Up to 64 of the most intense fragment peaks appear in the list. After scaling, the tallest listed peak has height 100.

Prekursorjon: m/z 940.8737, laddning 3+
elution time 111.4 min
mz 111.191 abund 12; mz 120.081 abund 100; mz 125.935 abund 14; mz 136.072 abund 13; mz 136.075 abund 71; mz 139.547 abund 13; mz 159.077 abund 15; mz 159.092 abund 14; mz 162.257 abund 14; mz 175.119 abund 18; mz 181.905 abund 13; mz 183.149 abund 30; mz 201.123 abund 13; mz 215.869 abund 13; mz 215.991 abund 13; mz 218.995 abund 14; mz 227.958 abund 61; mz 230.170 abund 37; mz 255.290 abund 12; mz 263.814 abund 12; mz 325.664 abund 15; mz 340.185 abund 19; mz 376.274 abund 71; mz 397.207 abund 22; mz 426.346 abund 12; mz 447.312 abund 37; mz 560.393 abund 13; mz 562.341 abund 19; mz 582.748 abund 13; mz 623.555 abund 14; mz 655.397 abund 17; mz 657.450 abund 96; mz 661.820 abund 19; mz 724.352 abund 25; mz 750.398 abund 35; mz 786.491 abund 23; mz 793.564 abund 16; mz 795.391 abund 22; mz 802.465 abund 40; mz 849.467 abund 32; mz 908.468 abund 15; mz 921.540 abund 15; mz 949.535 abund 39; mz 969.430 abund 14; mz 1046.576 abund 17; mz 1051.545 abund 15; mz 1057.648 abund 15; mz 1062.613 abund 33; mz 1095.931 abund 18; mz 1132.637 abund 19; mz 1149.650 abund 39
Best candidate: [TMT6plex]-QSPIFFISPIEGFASALEPLAK[TMT6plex]
Posterior probability: 0.99
Competing matches: n/a
Mods: a TMT 6/10/11-plex tag on the N-terminus and a TMT 6/10/11-plex tag on K22; Monoisotopic mass: 2819.5879 Da; Precursor error: +4.0 ppm; Intensity explained: 49%; Cleavages seen: 11 of 21; Source protein: Fatty acid synthase (FASN1, B7Z001); Residues: 2284-2305; Measured neutral mass: 2819.599 Da; Residues the ladder does not order: Q1-I4, P9-A14, S15-L17
Interpreted peaks: F immonium 120.081, AS internal 159.077, IS internal 201.123, whole tag 230.170, PIE internal 340.185, y1 376.274, PIEG internal 397.207, y2 447.312, y3 560.393, b4 655.397, y4 657.450, y5 786.491, b5 802.465, a6 921.540, b6 949.535, y8 1057.648, b7 1062.613, b8 1149.650

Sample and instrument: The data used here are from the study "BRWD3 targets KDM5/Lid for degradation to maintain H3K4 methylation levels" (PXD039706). This sample is of Drosophila melanogaster origin. Sample details: material: embryos; time: 18-24 h after egg laying; extract: anti-HA immunoprecipitation; mixed conditions: BRWD3-HA IP and Oregon-R control IP, 3 replicates each. Proteins were cut into peptides with trypsin. Instrument and fragmentation method: Orbitrap Fusion, HCD.